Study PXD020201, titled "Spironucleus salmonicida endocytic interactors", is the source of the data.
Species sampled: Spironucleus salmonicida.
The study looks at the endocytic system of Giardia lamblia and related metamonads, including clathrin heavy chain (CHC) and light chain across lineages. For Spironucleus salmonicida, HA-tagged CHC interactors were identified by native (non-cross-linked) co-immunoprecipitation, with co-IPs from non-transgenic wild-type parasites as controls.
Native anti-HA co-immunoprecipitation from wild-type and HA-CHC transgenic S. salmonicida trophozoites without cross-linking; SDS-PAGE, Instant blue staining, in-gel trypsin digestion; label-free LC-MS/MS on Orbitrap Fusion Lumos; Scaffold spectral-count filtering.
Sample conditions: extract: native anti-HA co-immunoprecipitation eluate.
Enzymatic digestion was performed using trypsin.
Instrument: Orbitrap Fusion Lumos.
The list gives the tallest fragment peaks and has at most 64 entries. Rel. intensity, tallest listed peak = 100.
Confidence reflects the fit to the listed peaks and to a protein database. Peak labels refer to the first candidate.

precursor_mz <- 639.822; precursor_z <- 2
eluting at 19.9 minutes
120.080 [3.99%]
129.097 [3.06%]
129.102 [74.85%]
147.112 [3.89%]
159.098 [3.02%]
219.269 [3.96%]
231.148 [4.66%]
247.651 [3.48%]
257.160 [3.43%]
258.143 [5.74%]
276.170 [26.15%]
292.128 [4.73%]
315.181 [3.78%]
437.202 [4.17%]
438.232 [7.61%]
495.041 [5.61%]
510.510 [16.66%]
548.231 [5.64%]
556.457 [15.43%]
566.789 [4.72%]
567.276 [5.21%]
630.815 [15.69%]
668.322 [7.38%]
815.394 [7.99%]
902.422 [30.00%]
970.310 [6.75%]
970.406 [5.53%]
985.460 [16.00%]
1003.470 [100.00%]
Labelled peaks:
- 1003.470: y8
- 129.102: y1-H2O
- 902.422: y7
- 276.170: b2
- 985.460: y8-H2O
- 630.815: precursor-H2O++
- 815.394: y6
- 438.232: y3
- 668.322: y5
- 258.143: y2-NH3
- 567.276: y4
- 292.128: int(YQ)
- 437.202: int(TSFT)
- 120.080: imm. F
- 147.112: y1
- 257.160: y2-H2O
Match: FKTSFTEYQK
Probability correct: 99%
Molecular formula: C60H87N13O18 | Bonds covered: 7 of 9 | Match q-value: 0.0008 | Source protein: Uncharacterized protein (SS50377_14156, V6LYH7) | Protein's organism: Spironucleus salmonicida | Neutral mass: 1277.629 Da | Order not shown by the fragments: F1-K2, Y8-Q9